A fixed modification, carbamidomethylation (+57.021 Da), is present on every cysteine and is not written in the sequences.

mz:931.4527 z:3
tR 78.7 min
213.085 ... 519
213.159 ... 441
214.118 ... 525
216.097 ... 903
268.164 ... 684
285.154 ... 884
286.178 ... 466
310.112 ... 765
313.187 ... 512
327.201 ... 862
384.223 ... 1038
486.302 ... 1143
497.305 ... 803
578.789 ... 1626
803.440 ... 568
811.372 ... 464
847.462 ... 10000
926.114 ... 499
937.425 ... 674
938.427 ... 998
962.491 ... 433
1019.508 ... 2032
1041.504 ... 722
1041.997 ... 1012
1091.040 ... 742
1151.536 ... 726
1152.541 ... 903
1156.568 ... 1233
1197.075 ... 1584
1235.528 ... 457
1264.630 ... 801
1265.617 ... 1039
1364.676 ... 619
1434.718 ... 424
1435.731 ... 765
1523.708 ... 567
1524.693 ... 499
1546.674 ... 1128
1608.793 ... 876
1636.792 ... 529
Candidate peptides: not identified
Measured neutral mass: 2791.336 Da

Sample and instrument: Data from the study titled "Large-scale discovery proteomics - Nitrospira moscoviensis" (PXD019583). Source organism: Nitrospira moscoviensis. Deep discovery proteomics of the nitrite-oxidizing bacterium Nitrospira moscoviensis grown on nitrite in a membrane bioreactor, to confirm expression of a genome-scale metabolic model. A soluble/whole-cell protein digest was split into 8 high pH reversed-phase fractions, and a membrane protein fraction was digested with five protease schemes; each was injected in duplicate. The sample was digested using trypsin. The instrument in this experiment was Q Exactive.